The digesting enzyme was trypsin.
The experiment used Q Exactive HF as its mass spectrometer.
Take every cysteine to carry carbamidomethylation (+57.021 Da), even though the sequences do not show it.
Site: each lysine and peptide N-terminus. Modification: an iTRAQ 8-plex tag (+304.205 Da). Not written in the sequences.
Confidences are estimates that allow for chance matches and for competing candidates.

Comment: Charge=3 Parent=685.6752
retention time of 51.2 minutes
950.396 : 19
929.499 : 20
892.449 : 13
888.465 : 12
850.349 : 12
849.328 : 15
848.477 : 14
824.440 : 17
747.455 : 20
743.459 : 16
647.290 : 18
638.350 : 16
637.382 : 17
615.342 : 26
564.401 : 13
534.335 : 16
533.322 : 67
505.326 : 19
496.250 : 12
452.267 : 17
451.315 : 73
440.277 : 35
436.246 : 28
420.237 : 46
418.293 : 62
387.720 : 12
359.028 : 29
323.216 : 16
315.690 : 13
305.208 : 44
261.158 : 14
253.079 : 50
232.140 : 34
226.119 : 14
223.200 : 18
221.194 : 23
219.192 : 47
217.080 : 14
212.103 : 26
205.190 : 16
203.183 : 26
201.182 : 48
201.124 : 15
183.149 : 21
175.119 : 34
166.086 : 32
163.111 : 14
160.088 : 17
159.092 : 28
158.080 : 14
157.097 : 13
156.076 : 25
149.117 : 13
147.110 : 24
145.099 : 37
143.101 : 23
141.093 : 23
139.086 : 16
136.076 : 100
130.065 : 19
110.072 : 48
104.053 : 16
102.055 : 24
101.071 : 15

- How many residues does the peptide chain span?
  The peptide has 15 residues.

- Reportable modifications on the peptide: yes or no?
  No reportable modification.

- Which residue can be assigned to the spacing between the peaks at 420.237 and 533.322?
  The two peaks differ by 113.085; this matches leucine or isoleucine (L/I), residue mass 113.084.

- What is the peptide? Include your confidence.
  * DLPITNFTSDWNDGR (confident)

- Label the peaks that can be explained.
  y1 +R (175.119), y2 +G (232.140), y5 +WND (647.290), y8 +TSD (950.396), b1 +D (420.237), b2 +L (533.322), b4 +PI (743.459), a2 (505.326), immonium W (159.092)

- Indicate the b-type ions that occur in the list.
  b1, b2 and b4.

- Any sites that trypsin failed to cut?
  None were missed.

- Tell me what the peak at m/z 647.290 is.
  m/z 647.290 corresponds to y5, i.e. the last 5 residues (WNDGR), charge 1+.

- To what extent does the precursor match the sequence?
  m/z (calc) = 685.6743; error = +1.3 ppm.